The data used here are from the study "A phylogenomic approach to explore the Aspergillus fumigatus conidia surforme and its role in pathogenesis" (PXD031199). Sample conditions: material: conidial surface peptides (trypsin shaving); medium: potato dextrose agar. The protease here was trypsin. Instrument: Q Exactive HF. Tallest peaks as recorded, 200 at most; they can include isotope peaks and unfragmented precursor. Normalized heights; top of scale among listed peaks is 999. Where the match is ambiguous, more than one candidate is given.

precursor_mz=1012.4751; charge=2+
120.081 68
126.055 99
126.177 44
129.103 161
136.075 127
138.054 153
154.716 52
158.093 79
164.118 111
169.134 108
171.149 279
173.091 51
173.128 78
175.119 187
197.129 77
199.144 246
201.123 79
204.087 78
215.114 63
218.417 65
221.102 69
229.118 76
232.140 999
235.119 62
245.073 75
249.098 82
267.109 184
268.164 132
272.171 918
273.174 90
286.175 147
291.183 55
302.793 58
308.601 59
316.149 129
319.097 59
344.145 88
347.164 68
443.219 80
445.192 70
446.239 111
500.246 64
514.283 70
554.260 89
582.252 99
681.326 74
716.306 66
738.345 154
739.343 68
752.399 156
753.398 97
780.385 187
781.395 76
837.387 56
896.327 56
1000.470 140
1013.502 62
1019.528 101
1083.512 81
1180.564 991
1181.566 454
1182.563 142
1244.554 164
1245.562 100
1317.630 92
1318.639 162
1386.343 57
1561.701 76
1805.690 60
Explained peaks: 175.119 = y(1) +R, 232.140 = y(2) +G, 347.164 = y(3) +D, 446.239 = y(4) +V, 738.345 = y(6) +YE, 1000.470 = y(8) +YV, 1244.554 = y(10) +PM(ox), 199.144 = b(2) +VV, 286.175 = b(3) +S, 514.283 = b(5) +ID, 780.385 = b(7) +EH, 158.093 = y(1)-NH3, 215.114 = y(2)-NH3, 1083.512 = y(9)-CH4SO, 1180.564 = y(10)-CH4SO, 268.164 = b(3)-H2O, 171.149 = a(2), 316.149 = internal SID, 344.145 = internal EVD, 445.192 = internal SIDE, 136.075 = immonium Y, 739.343 = y(6) 13C, 781.395 = b(7) 13C, 1181.566 = y(10)-CH4SO 13C, 1182.563 = y(10)-CH4SO 13C2, 1245.562 = y(10) 13C
ID: VVSIDEHPM(ox)YVYEVDGR
ID confidence: 0.99
Mods: oxidation on M9
Elemental formula: C89H134N22O30S
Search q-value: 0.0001
Measured neutral mass: 2022.936 Da
Termini: one end was not made by the enzyme
Order not fixed by the main ion series: I4-D5, E6-H7, P8-M9, Y10-V11, Y12-E13